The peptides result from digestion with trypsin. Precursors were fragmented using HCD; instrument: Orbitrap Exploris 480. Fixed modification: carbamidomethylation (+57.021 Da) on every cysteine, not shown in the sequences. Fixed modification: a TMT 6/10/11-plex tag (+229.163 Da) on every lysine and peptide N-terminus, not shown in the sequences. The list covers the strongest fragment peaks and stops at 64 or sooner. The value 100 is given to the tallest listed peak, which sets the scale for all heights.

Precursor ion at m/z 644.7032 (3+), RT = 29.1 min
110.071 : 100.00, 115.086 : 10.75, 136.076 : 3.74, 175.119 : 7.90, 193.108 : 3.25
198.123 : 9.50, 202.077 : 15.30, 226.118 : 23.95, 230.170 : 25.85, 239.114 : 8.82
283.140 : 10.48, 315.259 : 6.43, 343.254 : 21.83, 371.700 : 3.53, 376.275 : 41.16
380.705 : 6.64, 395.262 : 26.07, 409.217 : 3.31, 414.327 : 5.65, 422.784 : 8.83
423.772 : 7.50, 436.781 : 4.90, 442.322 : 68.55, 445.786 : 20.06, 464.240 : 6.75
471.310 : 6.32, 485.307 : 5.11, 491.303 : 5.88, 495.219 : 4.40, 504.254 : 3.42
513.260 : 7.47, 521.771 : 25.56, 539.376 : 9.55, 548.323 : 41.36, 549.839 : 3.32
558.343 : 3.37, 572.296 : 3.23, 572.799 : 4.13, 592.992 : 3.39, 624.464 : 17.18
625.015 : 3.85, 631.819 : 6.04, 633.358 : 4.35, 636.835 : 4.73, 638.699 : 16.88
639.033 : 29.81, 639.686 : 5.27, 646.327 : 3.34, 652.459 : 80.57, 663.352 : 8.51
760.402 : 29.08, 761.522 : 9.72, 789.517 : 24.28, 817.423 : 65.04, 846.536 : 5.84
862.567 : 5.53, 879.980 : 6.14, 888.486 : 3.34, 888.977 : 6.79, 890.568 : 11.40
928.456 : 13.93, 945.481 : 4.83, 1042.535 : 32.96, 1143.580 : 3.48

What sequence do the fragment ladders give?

With m/z 644.7032 and charge 3+, the precursor has a neutral mass of 1931.088 Da.

Reading the y ions from the C-terminus, with water plus a proton (19.018) as the start:
y1 376.275: +357.257 = K(+229.16)
y2 491.303: +115.028 = D
y3 548.323: +57.020 = G
y4 663.352: +115.029 = D
y5 760.402: +97.050 = P
y6 817.423: +57.021 = G
y7 945.481: +128.058 = Q
y8 1042.535: +97.054 = P
y9 1143.580: +101.045 = T
End of the y ladder to MH+: 788.52 = a stretch of undetermined residues

Here is the b series, read from the N-terminus and starting from a proton (1.007):
b1 343.254: +342.247 = L/I with the terminal +229.16
b2 442.322: +99.068 = V
b3 539.376: +97.054 = P
b4 652.459: +113.083 = L/I
b5 789.517: +137.058 = H
b6 890.568: +101.051 = T

LVPIHTPQGPDGDK matches; calculated mass 1931.088 Da. The mass differences alone cannot distinguish L from I.

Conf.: 99%
Peak identities: 110.07 = H immonium, 198.12 = int PQ-CO, 226.12 = int PQ, 230.17 = whole tag, 239.11 = int HT, 283.14 = int PQG, 315.26 = a(1)+, 343.25 = b(1)+, 371.70 = y(5)-H2O++, 376.28 = y(1)+, 380.71 = y(5)++, 395.26 = b(5)++, 409.22 = y(6)++, 414.33 = a(2)+, 436.78 = b(6)-H2O++, 442.32 = b(2)+, 445.79 = b(6)++, 464.24 = y(7)-H2O++, 485.31 = b(7)-H2O++, 491.30 = y(2)+, 495.22 = int PQGPD, 513.26 = y(8)-NH3++, 521.77 = y(8)++, 539.38 = b(3)+, 548.32 = y(3)+, 558.34 = b(8)++, 572.30 = y(9)++, 572.80 = y(9)++ iso1, 624.46 = a(4)+, 631.82 = y(10)-H2O++, 638.70 = precursor-H2O+++, 639.03 = precursor-NH3+++, 646.33 = y(4)-NH3+, 652.46 = b(4)+, 663.35 = y(4)+, 760.40 = y(5)+, 761.52 = a(5)+, 789.52 = b(5)+, 817.42 = y(6)+, 862.57 = a(6)+, 890.57 = b(6)+, 928.46 = y(7)-NH3+, 945.48 = y(7)+, 1042.54 = y(8)+, 1143.58 = y(9)+